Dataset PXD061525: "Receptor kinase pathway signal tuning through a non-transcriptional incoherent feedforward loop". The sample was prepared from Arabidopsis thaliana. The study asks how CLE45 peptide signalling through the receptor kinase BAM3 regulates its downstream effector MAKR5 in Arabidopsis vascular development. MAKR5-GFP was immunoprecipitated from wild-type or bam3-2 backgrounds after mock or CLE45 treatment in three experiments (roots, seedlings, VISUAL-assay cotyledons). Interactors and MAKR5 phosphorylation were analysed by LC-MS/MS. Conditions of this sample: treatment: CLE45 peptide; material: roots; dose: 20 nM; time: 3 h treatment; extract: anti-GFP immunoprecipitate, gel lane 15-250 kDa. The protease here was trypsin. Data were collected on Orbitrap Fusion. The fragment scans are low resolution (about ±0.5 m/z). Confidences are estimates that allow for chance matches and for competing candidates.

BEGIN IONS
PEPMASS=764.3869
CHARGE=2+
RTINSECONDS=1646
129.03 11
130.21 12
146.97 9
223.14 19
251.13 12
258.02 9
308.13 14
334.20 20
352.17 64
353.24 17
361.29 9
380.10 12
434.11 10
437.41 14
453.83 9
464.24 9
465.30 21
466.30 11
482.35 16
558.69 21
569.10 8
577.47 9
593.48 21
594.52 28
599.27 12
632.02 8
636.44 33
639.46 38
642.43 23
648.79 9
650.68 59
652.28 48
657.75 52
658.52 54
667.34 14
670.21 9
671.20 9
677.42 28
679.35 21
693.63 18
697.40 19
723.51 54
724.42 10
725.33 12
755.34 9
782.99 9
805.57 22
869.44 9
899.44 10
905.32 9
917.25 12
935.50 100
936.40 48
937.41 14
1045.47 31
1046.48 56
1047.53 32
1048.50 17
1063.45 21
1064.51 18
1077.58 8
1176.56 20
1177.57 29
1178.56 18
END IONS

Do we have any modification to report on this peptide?
None.

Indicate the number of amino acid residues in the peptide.
14 residues in total.

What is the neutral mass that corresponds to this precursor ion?
The neutral mass is 1526.759 Da, from (m/z − 1.00728) × 2.

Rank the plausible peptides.
#1 LTHIQPDTSTSAEK (prob. 99%)

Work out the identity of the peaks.
* 935.50 = y9+
* 352.17 = b3+
* 723.51 = y7+
* 657.75 = y12++
* 936.40 = y9+ iso1
* 805.57 = b7+
* 465.30 = b4+
* 593.48 = b5+
* 1063.45 = y10+
* 334.20 = b3-H2O+
* 1176.56 = y11+
* 1064.51 = y10+ iso1
* 353.24 = b3+ iso1
* 437.41 = a4+
* 130.21 = y1-NH3+
* 724.42 = y7+ iso1
* 434.11 = y4+
* 146.97 = y1+
* 755.34 = parent-H2O++
* 1077.58 = b10-NH3+

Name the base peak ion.
It is y9+ at m/z 935.50: the last 9 residues (PDTSTSAEK), charge 1+.

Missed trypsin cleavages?
No missed cleavages.